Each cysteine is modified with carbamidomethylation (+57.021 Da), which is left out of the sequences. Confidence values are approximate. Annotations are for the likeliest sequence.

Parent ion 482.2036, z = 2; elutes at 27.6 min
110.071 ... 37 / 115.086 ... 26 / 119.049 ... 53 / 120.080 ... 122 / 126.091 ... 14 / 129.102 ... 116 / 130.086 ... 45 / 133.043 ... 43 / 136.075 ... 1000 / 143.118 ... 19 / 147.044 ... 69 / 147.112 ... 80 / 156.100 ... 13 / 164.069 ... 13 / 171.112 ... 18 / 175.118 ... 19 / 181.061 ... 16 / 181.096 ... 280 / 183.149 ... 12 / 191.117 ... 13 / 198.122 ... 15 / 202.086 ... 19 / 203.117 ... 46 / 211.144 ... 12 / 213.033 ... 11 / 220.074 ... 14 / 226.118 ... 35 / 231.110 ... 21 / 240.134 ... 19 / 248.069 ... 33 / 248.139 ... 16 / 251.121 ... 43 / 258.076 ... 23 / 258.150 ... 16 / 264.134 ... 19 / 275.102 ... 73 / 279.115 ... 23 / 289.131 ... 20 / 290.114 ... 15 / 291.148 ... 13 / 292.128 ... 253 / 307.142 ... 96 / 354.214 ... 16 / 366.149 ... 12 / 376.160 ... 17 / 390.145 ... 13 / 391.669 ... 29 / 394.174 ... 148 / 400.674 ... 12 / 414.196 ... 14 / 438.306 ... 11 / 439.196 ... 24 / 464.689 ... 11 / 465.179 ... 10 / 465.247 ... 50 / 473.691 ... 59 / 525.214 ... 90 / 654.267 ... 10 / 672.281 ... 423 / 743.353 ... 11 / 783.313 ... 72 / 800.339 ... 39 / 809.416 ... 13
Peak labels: 136.075 (immonium Y) | 672.281 (y5) | 292.128 (b2) | 394.174 (y3) | 120.080 (immonium F) | 129.102 (y1-H2O) | 307.142 (y2) | 525.214 (y4) | 147.112 (y1) | 275.102 (b2-NH3) | 783.313 (y6-NH3) | 473.691 (precursor-NH3^2) | 130.086 (y1-NH3) | 251.121 (internal FM-CO) | 133.043 (immonium C(cam)) | 800.339 (y6) | 248.069 (internal SC) | 391.669 (y6-H2O^2) | 439.196 (b3) | 279.115 (internal FM) | 289.131 (y2-H2O) | 264.134 (a2) | 376.160 (y3-H2O) | 290.114 (y2-NH3) | 220.074 (internal SC-CO) | 400.674 (y6^2) | 366.149 (internal FMS) | 654.267 (y5-H2O)
Possible identities:
#1 YQFMSCK (99%)
Mods: only the fixed ones | Molecular formula: C42H62N10O12S2 | Matched intensity: 75% | Protein: Transcriptional adapter 2-beta (TADA2B, Q86TJ2) | Organism: Homo sapiens | Precursor neutral mass: 962.393 Da | Specificity: one end was not made by the enzyme | Stretches of unproven order: none

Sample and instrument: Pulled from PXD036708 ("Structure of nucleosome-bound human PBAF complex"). The analysed material came from Homo sapiens. Experimental condition: strain: Expi293F; material: purified recombinant PBAF complex bound to acetylated nucleosome; treatment: DSS cross-linking with ADP-BeF3. For digestion, trypsin was used. Mass spectrometer Q Exactive, fragmentation HCD.